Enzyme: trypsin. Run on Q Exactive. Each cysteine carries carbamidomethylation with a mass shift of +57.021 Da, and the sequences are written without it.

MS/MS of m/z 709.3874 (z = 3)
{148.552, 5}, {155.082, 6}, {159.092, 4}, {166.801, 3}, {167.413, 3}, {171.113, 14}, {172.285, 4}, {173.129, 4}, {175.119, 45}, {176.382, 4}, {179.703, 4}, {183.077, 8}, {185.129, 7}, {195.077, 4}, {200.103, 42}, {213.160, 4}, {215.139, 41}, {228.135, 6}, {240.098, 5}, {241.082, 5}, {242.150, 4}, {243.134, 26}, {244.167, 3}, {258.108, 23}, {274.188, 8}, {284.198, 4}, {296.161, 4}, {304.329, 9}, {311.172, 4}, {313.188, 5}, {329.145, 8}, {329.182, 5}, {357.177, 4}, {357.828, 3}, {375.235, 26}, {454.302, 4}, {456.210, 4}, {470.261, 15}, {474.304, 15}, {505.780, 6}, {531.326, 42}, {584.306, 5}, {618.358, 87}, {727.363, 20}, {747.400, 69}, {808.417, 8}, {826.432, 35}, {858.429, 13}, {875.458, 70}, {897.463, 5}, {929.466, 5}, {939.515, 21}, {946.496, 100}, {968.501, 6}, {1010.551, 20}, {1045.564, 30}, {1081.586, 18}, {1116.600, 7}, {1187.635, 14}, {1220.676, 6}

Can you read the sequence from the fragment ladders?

The precursor is at m/z 709.3874, its charge is 3+, and its neutral mass is 2125.140 Da.

y series, reading in from the C-terminus, initial value water plus a proton (19.018):
y1 175.119: +156.101 = R
y2 274.188: +99.069 = V
y3 375.235: +101.047 = T
y4 474.304: +99.069 = V
y5 531.326: +57.022 = G
y6 618.358: +87.032 = S
y7 747.400: +129.042 = E
y8 875.458: +128.058 = Q
y9 946.496: +71.038 = A
y10 1045.564: +99.068 = V
y11 1116.600: +71.036 = A
y12 1187.635: +71.035 = A
How far from the last y ion to MH+? 938.51 = a stretch that the mass alone does not identify

From the N-terminus, the b series, with one proton (1.007) as its origin:
b2 243.134: +242.127 = perhaps E + L/I, or K + N (order unknown)
b ion 357.177: +114.043 = maybe N, or G + G
b ion 470.261: +113.084 = L/I
b ion 727.363: +257.102 = perhaps A + W, or C(+57.02) + P, or E + Q (order unknown)
b ion 826.432: +99.069 = V
b ion 939.515: +113.083 = L/I
b ion 1010.551: +71.036 = A
b ion 1081.586: +71.035 = A

So far the sequence reads (242.127 Da)(114.043 Da)L(257.102 Da)VLAAVAQESGVTVR, with masses in place of the unread parts. L is written for L/I.

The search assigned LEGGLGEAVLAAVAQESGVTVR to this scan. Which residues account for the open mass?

242.127: LE, 242.127 by calculation
114.043: GG, 114.043 by calculation
257.102: GEA, 257.101 by calculation
Total: 2125.138 Da calculated, 2125.140 Da from the precursor.

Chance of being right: 99%
Assigned peaks: {"y9": 946.496, "y6": 618.358, "y8": 875.458, "y7": 747.400, "y1": 175.119, "internal AQ": 200.103, "y5": 531.326, "a2": 215.139, "b9": 826.432, "y10": 1045.564, "y3": 375.235, "b2": 243.134, "internal QE": 258.108, "b10": 939.515, "b8": 727.363, "b11": 1010.551, "b12": 1081.586, "y4": 474.304, "b5": 470.261, "y12": 1187.635, "internal GL": 171.113, "y8-NH3": 858.429, "y2": 274.188, "b9-H2O": 808.417, "internal AQE": 329.145, "internal LA": 185.129, "y11": 1116.600, "internal GGL": 228.135, "a4": 329.182, "internal QE-H2O": 240.098, "y9-NH3": 929.466, "internal AAVA": 313.188, "b4": 357.177, "internal VL": 213.160, "internal AAV": 242.150, "internal AVL": 284.198}